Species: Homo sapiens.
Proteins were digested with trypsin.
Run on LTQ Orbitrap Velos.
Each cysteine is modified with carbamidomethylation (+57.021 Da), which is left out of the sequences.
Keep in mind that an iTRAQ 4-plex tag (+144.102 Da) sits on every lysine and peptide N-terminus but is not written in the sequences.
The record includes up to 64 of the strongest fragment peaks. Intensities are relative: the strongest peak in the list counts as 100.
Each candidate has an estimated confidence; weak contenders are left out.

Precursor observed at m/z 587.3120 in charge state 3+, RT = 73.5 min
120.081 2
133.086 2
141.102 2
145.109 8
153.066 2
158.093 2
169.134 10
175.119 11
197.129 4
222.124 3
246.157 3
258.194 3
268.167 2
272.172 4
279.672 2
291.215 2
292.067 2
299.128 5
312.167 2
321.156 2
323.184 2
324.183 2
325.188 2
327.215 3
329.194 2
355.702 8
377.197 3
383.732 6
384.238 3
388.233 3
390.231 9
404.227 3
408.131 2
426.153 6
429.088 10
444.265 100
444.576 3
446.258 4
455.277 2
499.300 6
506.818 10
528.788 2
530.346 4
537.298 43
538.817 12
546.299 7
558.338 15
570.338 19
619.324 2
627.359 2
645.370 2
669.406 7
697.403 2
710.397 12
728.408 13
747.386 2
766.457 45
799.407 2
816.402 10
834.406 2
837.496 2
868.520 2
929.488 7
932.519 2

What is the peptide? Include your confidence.
TAAGIST(+79.97)PAPVAGLGPR
Reliability: 0.98
Lower-ranked matches: nothing close

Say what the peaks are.
y1 +R 175.119, y2 +P 272.172, y3 +G 329.194, y5 +GL 499.300, y6 +A 570.338, y7 +V 669.406, y8 +P 766.457, y8 2+ 383.732, y9 +A 837.496, b1 +T 246.157, b3 +AA 388.233, b5 +GI 558.338, b6 +S 645.370, y1-NH3 158.093, y3-NH3 312.167, b6-H2O 627.359, b7-H3PO4 728.408, a5 530.346, internal APV 268.167, internal PVAG 325.188, whole tag 145.109, y8 2+ M+1 384.238

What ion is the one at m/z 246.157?
The signal at m/z 246.157 corresponds to b1, namely the first residue (T), charge 1+.